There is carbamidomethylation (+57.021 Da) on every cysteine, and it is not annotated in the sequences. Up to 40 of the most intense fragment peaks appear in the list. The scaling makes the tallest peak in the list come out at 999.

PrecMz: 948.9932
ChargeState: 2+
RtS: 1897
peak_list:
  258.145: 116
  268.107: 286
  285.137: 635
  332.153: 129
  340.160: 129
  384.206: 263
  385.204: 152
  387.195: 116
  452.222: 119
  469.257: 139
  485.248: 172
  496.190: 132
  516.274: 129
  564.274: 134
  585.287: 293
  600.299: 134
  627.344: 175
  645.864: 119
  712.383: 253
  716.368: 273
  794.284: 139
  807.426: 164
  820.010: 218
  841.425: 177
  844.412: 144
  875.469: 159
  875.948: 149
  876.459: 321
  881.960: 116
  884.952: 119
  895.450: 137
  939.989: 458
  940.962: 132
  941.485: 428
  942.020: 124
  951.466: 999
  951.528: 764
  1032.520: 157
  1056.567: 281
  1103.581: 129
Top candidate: FHVTNIELVQDYYKK - secure
Mods: none | Elemental formula: C89H133N21O25 | Theoretical neutral mass: 1895.9781 Da | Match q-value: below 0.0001 | Neutral mass: 1895.972 Da | Order taken from the database: N5-I6, L8-Q10, D11-K14
Annotation: 716.368 [y5], 1056.567 [y8], 875.469 [y14++], 285.137 [b2], 384.206 [b3], 485.248 [b4], 712.383 [b6], 841.425 [b7], 875.948 [b14++], 939.989 [precursor-H2O++]

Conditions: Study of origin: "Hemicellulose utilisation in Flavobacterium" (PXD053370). Sample origin: Flavobacterium sp. F52. Recorded for this sample: strain: DSM2064 (UW101); material: whole cells; medium: minimal A medium with glucose. Cleaved with trypsin. Note that the instrument was Orbitrap Fusion.